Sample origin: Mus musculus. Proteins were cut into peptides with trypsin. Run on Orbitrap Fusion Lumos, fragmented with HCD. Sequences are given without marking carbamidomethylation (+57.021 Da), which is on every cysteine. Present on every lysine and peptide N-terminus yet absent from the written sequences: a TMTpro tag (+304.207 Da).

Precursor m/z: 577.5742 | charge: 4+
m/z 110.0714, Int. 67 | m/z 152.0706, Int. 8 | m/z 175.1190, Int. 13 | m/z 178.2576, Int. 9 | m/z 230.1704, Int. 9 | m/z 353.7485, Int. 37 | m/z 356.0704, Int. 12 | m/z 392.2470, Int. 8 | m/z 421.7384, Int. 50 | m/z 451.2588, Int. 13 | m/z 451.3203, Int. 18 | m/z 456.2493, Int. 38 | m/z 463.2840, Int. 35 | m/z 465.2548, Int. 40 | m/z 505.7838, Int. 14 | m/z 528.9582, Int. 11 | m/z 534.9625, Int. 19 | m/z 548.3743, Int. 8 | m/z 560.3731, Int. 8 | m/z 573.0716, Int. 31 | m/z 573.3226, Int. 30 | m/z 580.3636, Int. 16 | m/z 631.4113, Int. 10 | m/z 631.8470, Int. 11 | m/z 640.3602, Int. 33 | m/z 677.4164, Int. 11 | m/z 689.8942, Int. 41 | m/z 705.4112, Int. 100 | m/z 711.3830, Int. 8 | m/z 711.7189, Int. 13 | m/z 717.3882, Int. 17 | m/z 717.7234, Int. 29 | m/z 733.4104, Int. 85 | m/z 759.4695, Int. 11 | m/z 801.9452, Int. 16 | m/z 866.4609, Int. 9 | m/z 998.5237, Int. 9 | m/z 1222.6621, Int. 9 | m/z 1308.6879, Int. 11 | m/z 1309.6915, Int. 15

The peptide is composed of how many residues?
The peptide has 15 residues.

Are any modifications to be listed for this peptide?
No, there is none to report.

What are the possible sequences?
1. SALEHSVQCAVDVKR: 0.99

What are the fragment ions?
175.1190: y1, 353.7485: y3 2+, 640.3602: y8 2+, 689.8942: y9 2+, 733.4104: y10 2+, 801.9452: y11 2+, 534.9625: y11 3+, 866.4609: y12 2+, 392.2470: b1, 463.2840: b2, 705.4112: b4, 421.7384: b5 2+, 465.2548: b6 2+, 631.8470: y8-NH3 2+, 456.2493: b6-H2O 2+, 505.7838: b7-H2O 2+, 548.3743: a3, 677.4164: a4, 573.0716: precursor-H2O 4+, 573.3226: precursor-NH3 4+, 110.0714: Imm-H